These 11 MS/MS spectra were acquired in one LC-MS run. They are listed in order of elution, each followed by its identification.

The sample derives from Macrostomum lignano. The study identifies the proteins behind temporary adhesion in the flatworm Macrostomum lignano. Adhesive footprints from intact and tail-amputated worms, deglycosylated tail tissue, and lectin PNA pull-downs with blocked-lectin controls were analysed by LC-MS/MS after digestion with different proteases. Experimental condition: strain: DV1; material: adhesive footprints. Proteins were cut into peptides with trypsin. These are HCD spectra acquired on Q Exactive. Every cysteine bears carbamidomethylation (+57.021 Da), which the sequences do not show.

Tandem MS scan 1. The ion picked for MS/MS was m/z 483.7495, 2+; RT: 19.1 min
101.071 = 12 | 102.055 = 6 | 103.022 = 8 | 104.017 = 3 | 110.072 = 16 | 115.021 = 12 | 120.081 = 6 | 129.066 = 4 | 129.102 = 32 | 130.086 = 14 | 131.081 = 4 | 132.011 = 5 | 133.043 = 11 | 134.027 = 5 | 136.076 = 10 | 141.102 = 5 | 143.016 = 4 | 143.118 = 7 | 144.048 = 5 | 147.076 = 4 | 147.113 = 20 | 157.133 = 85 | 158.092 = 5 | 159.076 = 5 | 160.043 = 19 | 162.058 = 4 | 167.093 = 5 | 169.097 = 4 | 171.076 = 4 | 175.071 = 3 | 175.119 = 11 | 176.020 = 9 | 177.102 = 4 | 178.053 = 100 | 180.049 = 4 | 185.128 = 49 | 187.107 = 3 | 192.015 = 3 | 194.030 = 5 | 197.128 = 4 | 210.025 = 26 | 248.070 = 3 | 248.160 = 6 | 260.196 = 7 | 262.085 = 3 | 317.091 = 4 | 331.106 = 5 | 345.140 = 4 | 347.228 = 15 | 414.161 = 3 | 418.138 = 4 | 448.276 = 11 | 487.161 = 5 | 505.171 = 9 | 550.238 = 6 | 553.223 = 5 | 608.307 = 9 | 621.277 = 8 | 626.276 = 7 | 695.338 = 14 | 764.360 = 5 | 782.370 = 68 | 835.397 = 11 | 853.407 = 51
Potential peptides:
* IASSCTSIK (0.99)
Precursor neutral mass: 965.484 Da; Residues the ladder does not order: none
Assigned peaks: 129.102: y1-H2O, 130.086: y1-NH3, 131.081: int. AS-CO, 133.043: C(cam) immonium, 147.076: int. SS-CO, 147.113: y1, 157.133: a2, 159.076: int. AS, 175.071: int. SS, 185.128: b2, 248.070: int. SC, 260.196: y2, 262.085: int. CT, 347.228: y3, 448.276: y4, 608.307: y5, 695.338: y6, 764.360: y7-H2O, 782.370: y7, 835.397: y8-H2O, 853.407: y8

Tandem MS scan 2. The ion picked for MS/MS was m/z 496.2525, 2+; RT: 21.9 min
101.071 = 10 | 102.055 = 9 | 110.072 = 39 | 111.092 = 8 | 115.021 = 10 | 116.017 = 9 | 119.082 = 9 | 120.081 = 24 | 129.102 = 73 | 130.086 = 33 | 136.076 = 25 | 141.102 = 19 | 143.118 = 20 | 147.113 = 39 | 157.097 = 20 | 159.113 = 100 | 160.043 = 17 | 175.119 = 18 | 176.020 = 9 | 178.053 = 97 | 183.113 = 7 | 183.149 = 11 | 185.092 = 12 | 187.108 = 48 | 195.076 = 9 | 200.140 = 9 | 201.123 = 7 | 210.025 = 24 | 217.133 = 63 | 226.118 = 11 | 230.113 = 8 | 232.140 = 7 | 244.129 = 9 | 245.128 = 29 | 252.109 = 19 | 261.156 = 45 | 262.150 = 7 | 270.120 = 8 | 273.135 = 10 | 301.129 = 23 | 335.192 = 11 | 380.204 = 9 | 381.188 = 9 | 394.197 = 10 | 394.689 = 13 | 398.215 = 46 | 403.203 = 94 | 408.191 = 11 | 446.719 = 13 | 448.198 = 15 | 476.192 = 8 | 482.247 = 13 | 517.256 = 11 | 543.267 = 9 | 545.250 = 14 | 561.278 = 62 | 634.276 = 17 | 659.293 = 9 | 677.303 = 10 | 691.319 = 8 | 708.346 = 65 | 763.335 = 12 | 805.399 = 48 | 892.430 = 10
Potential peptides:
* VSPFYHNK (0.99)
Precursor neutral mass: 990.490 Da; Residues the ladder does not order: none
Assigned peaks: 110.072: H immonium, 120.081: F immonium, 129.102: y1-H2O, 130.086: y1-NH3, 136.076: Y immonium, 147.113: y1, 157.097: int. SP-CO, 159.113: a2, 185.092: int. SP, 187.108: b2, 217.133: int. PF-CO, 244.129: y2-NH3, 245.128: int. PF, 252.109: int. HN, 261.156: y2, 273.135: int. YH-CO, 301.129: int. YH, 380.204: y3-H2O, 381.188: y3-NH3, 394.689: y6-NH3++, 398.215: y3, 403.203: y6++, 408.191: int. PFY, 446.719: y7++, 448.198: int. FYH, 543.267: y4-H2O, 545.250: int. PFYH, 561.278: y4, 659.293: int. PFYHN, 691.319: y5-NH3, 708.346: y5, 805.399: y6, 892.430: y7

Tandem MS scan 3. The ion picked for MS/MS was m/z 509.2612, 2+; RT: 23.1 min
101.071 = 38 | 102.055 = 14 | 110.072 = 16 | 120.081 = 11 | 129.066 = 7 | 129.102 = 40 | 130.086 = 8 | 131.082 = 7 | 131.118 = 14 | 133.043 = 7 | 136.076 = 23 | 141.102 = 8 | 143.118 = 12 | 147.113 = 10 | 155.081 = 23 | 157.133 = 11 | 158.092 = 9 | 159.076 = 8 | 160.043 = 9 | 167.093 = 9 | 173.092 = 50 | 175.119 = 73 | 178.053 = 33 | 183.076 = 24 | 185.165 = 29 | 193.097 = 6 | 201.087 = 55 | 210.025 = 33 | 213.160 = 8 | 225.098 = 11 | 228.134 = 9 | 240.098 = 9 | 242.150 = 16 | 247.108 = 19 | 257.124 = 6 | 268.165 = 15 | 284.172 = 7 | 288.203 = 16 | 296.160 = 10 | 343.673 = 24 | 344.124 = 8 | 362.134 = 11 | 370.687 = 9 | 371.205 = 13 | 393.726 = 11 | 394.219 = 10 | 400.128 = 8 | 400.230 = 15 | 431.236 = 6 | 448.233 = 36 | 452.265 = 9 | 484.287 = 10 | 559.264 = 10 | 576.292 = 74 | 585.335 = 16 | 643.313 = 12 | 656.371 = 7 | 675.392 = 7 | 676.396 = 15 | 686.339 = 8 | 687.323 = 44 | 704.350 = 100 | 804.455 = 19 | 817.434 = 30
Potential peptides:
* EAIQQCIR (0.99)
Precursor neutral mass: 1016.508 Da; Residues the ladder does not order: E1-A2
Assigned peaks: 101.071: Q immonium, 102.055: a1, 133.043: C(cam) immonium, 158.092: y1-NH3, 173.092: a2, 175.119: y1, 183.076: b2-H2O, 201.087: b2, 242.150: int. IQ, 257.124: int. QQ, 288.203: y2, 296.160: b3-H2O, 448.233: y3, 559.264: y4-NH3, 576.292: y4, 687.323: y5-NH3, 704.350: y5, 817.434: y6

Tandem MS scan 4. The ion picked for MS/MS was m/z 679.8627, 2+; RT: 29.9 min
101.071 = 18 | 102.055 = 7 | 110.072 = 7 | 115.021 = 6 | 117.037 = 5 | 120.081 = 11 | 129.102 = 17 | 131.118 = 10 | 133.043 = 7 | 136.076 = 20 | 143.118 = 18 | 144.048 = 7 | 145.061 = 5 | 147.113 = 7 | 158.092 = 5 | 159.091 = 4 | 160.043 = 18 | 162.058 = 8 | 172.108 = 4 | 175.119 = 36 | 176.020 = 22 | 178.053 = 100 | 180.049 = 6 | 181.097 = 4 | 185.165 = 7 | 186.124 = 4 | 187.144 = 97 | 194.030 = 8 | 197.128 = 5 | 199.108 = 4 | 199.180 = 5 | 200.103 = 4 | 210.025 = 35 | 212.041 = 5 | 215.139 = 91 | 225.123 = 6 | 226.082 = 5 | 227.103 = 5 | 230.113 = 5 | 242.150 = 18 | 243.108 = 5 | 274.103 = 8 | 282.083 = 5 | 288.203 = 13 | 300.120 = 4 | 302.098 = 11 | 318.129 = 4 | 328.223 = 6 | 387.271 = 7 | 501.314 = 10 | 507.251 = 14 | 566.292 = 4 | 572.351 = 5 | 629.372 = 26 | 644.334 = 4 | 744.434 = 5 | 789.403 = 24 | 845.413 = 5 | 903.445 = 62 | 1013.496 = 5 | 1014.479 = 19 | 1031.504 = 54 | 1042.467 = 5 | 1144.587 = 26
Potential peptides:
* TLIQNCGANVIR (0.99)
Precursor neutral mass: 1357.711 Da; Residues the ladder does not order: T1-L2
Assigned peaks: 101.071: Q immonium, 133.043: C(cam) immonium, 158.092: y1-NH3, 175.119: y1, 187.144: a2, 197.128: b2-H2O, 215.139: b2, 242.150: int. IQ, 243.108: int. QN, 288.203: y2, 328.223: b3, 387.271: y3, 501.314: y4, 572.351: y5, 629.372: y6, 789.403: y7, 903.445: y8, 1014.479: y9-NH3, 1031.504: y9, 1144.587: y10

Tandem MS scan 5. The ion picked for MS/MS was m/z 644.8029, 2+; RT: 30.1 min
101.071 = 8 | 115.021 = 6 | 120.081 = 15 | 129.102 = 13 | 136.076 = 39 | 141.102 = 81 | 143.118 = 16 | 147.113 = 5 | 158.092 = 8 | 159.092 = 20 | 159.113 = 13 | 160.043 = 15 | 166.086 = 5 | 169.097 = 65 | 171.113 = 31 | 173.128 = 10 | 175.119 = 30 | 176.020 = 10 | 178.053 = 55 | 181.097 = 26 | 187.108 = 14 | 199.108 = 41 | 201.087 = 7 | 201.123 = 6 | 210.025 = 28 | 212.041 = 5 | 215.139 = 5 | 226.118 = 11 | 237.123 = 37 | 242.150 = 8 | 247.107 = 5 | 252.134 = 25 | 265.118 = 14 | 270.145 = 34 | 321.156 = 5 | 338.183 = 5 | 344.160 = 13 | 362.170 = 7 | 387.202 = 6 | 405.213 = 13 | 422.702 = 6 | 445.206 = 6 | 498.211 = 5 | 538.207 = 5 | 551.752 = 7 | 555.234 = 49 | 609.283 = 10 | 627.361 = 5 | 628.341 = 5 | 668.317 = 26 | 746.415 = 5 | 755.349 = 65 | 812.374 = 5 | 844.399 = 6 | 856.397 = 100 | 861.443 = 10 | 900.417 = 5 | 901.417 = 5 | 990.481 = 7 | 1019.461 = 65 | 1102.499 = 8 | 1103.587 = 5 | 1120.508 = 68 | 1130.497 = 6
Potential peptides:
* APTYTSLGCYR (0.99)
Taxon: Macrostomum lignano; Precursor neutral mass: 1287.591 Da; Residues the ladder does not order: none
Assigned peaks: 136.076: Y immonium, 141.102: a2, 143.118: int. LG-CO, 158.092: y1-NH3, 169.097: b2, 171.113: int. LG, 173.128: int. SL-CO, 175.119: y1, 181.097: int. PT-H2O, 199.108: int. PT, 201.123: int. SL, 237.123: int. TY-CO, 242.150: a3, 247.107: int. TY-H2O, 252.134: b3-H2O, 265.118: int. TY, 270.145: b3, 321.156: y2-NH3, 338.183: y2, 344.160: int. PTY-H2O, 362.170: int. PTY, 498.211: y3, 538.207: y4-NH3, 551.752: y9-H2O++, 555.234: y4, 609.283: y10++, 668.317: y5, 755.349: y6, 856.397: y7, 1019.461: y8, 1102.499: y9-H2O, 1120.508: y9

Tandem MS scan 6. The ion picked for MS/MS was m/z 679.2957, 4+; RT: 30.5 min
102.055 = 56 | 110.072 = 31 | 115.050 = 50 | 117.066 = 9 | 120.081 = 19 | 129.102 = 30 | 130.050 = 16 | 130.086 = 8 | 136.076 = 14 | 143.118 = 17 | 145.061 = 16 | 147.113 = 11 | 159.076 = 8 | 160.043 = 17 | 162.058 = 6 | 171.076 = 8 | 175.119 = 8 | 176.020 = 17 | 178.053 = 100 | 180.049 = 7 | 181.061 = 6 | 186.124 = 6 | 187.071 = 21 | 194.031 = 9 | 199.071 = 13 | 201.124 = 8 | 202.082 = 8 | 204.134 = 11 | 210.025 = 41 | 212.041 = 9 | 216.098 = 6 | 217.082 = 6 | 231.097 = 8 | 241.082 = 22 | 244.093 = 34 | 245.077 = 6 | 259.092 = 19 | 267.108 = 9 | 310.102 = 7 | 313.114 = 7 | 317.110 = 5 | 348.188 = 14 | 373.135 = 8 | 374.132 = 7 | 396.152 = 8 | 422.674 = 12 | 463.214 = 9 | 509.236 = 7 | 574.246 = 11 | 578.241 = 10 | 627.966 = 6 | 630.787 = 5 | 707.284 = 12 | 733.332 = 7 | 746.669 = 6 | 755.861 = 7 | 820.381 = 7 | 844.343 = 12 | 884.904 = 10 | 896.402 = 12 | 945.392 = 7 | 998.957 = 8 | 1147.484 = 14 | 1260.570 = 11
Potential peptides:
* GGEESGGGSDLEEHIITTTHEDDGSGK (0.99)
Precursor neutral mass: 2713.154 Da; Residues the ladder does not order: S5-G6, G7-S9, H14-I15, G24-S25
Assigned peaks: 102.055: E immonium, 110.072: H immonium, 115.050: b2, 129.102: y1-H2O, 130.086: y1-NH3, 147.113: y1, 186.124: y2-H2O, 202.082: int. SGG, 204.134: y2, 216.098: a3, 244.093: b3, 317.110: int. GGSD, 348.188: y4, 373.135: b4, 396.152: int. EEH, 422.674: y8++, 463.214: y5, 509.236: int. LEEH, 574.246: y11++, 578.241: y6, 627.966: y17+++, 630.787: y12++, 707.284: y7, 733.332: y21+++, 755.861: y14++, 820.381: y15++, 844.343: y8, 884.904: y16++, 945.392: y9, 998.957: y18++, 1147.484: y11, 1260.570: y12

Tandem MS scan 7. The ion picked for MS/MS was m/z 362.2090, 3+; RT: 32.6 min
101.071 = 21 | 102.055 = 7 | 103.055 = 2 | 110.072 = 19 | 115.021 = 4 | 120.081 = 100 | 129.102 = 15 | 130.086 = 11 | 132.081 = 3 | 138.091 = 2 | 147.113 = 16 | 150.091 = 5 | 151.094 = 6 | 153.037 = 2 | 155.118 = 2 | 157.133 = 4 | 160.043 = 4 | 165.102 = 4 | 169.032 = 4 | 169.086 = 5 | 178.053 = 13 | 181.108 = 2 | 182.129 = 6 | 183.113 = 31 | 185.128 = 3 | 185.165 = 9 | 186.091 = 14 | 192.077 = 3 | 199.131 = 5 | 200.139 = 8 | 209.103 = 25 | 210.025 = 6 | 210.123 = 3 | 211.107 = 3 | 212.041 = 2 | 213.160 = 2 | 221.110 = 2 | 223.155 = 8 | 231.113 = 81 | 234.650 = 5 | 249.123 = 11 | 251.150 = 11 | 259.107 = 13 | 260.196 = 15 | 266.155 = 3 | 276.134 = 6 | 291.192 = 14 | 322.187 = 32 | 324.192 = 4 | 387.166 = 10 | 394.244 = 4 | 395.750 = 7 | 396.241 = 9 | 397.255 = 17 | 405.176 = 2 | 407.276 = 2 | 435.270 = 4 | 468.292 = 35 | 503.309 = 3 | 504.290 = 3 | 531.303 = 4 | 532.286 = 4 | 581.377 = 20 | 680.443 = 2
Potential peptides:
* EFQVLAHIK (0.99)
Precursor neutral mass: 1083.605 Da; Residues the ladder does not order: E1-Q3
Assigned peaks: 101.071: Q immonium, 102.055: a1, 110.072: H immonium, 120.081: F immonium, 129.102: y1-H2O, 130.086: y1-NH3, 147.113: y1, 157.133: int. LA-CO, 181.108: int. AH-CO, 185.128: int. LA, 185.165: int. VL-CO, 199.131: y3++, 209.103: int. AH, 213.160: int. VL, 223.155: int. HI-CO, 234.650: y4++, 249.123: a2, 251.150: int. HI, 259.107: b2-H2O, 260.196: y2, 276.134: int. FQ, 291.192: y5++, 322.187: int. LAH, 387.166: b3-H2O, 396.241: y7-NH3++, 397.255: y3, 405.176: b3, 435.270: int. LAHI, 468.292: y4, 581.377: y5, 680.443: y6

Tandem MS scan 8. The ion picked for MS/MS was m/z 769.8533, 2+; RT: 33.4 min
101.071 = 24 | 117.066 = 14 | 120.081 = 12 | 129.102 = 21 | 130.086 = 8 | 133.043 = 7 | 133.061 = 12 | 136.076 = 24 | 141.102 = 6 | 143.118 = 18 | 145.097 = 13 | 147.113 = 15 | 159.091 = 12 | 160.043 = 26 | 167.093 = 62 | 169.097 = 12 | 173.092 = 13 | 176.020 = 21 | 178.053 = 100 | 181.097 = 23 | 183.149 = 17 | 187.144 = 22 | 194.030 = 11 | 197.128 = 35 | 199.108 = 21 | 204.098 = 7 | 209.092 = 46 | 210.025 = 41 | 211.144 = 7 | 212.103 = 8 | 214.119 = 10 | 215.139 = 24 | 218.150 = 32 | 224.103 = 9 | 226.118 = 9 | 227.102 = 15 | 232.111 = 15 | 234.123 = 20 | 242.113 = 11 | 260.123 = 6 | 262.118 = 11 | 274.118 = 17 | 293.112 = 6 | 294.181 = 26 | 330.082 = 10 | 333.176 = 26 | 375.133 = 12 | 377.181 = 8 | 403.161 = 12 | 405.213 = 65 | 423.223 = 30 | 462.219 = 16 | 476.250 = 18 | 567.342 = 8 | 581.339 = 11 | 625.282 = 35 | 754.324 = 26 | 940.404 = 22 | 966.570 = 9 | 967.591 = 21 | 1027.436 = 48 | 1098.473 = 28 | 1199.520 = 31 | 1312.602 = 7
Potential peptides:
* EPITASWEYEDAK (0.99)
Precursor neutral mass: 1537.692 Da; Residues the ladder does not order: E1-P2
Assigned peaks: 129.102: y1-H2O, 130.086: y1-NH3, 136.076: Y immonium, 147.113: y1, 159.091: W immonium, 199.108: a2, 209.092: b2-H2O, 218.150: y2, 227.102: b2, 242.113: int. TAS-H2O, 260.123: int. TAS, 333.176: y3, 403.161: int. SWE, 423.223: b4-H2O, 462.219: y4, 625.282: y5, 754.324: y6, 940.404: y7, 1027.436: y8, 1098.473: y9, 1199.520: y10, 1312.602: y11

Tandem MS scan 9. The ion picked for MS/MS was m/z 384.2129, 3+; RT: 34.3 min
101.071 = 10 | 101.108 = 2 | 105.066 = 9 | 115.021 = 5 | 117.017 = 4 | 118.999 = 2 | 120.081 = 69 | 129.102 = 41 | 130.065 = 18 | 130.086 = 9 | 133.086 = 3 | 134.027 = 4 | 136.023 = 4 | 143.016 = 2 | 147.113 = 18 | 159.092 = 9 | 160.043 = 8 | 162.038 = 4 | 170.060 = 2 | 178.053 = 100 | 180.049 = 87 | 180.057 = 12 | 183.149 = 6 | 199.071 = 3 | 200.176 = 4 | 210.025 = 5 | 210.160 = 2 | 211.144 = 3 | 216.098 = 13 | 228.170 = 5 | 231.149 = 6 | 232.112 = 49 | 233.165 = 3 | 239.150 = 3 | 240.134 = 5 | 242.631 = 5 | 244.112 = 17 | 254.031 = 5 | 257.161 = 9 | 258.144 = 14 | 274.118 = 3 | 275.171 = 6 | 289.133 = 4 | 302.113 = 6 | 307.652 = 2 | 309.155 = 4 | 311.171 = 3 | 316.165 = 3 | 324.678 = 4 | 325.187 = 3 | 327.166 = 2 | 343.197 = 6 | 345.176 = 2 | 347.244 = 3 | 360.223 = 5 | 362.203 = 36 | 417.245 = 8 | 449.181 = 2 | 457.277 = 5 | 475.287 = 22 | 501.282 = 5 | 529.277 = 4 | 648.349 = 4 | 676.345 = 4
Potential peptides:
* KVDWFLSQK (0.99)
Precursor neutral mass: 1149.617 Da; Residues the ladder does not order: K1-V2
Assigned peaks: 101.071: Q immonium, 101.108: a1, 120.081: F immonium, 129.102: y1-H2O, 130.086: y1-NH3, 147.113: y1, 159.092: W immonium, 200.176: a2, 210.160: b2-H2O, 211.144: b2-NH3, 228.170: b2, 257.161: y2-H2O, 258.144: y2-NH3, 275.171: y2, 325.187: b3-H2O, 343.197: b3, 345.176: y3-NH3, 362.203: y3, 449.181: int. DWF, 457.277: y4-H2O, 475.287: y4, 501.282: a4, 529.277: b4, 648.349: a5, 676.345: b5

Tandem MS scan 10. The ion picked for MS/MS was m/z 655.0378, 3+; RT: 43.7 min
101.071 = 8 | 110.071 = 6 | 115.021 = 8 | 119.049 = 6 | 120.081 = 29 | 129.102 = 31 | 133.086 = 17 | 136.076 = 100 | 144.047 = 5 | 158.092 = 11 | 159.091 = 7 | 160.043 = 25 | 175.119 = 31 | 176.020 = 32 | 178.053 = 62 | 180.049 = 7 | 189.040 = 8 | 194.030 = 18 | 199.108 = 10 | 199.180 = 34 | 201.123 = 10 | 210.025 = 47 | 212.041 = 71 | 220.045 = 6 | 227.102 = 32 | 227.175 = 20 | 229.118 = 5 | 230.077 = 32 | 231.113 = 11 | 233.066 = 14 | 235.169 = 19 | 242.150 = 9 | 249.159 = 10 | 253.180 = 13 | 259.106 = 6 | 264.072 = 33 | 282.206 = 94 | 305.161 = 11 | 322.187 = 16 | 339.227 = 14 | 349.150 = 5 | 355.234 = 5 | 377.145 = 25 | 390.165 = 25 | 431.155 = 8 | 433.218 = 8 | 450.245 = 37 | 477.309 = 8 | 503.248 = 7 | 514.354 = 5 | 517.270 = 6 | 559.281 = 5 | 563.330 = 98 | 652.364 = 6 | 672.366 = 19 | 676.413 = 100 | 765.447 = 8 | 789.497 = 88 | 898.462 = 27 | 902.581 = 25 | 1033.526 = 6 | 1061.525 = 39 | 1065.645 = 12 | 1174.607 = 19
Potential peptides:
* IKGNSTAPEYIILIQFR (0.99)
Precursor neutral mass: 1962.092 Da; Residues the ladder does not order: I1-A7, P8-E9
Assigned peaks: 101.071: Q immonium, 120.081: F immonium, 136.076: Y immonium, 158.092: y1-NH3, 175.119: y1, 199.108: int. PE-CO, 199.180: int. II-CO, 227.102: int. PE, 227.175: int. II, 242.150: int. IQ, 305.161: y2-NH3, 322.187: y2, 355.234: int. LIQ, 390.165: int. PEY, 433.218: y3-NH3, 450.245: y3, 503.248: int. PEYI, 563.330: y4, 672.366: b7, 676.413: y5, 789.497: y6, 898.462: b9, 902.581: y7, 1033.526: a10, 1061.525: b10, 1065.645: y8, 1174.607: b11

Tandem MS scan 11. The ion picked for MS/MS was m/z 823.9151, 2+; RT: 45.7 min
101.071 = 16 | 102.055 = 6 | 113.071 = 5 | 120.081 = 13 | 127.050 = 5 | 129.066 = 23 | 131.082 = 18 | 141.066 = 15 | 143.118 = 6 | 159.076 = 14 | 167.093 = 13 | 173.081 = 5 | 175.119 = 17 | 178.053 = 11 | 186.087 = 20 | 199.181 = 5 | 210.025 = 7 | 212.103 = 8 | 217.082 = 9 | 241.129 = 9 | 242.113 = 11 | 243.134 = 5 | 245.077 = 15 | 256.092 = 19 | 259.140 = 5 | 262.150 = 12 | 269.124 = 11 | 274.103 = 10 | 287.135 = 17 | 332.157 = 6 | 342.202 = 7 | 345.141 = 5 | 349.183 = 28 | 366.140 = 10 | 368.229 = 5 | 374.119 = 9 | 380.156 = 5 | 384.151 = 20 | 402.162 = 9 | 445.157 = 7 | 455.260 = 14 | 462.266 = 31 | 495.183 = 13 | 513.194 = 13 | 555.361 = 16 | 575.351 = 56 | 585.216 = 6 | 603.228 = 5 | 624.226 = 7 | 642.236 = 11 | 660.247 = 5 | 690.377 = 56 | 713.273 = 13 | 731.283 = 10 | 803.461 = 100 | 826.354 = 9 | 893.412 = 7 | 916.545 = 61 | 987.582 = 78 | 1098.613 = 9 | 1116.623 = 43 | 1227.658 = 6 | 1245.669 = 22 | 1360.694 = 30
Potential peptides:
* GAGTDEEAIIDILSSR (0.99)
Precursor neutral mass: 1645.816 Da; Residues the ladder does not order: G1-A2
Assigned peaks: 101.071: a2, 102.055: E immonium, 129.066: b2, 131.082: int. GT-CO, 141.066: int. GT-H2O, 159.076: int. GT, 175.119: y1, 186.087: b3, 217.082: int. TD, 245.077: int. DE, 256.092: int. GTD-H2O, 259.140: a4, 262.150: y2, 269.124: b4-H2O, 274.103: int. GTD, 287.135: b4, 332.157: y3-NH3, 342.202: int. IID, 345.141: int. AGTD, 349.183: y3, 374.119: int. DEE, 384.151: b5-H2O, 402.162: b5, 445.157: int. DEEA, 462.266: y4, 513.194: b6-H2O, 575.351: y5, 642.236: b7-H2O, 660.247: b7, 690.377: y6, 713.273: b8-H2O, 731.283: b8, 803.461: y7, 826.354: b9-H2O, 916.545: y8, 987.582: y9, 1098.613: y10-H2O, 1116.623: y10, 1227.658: y11-H2O, 1245.669: y11, 1360.694: y12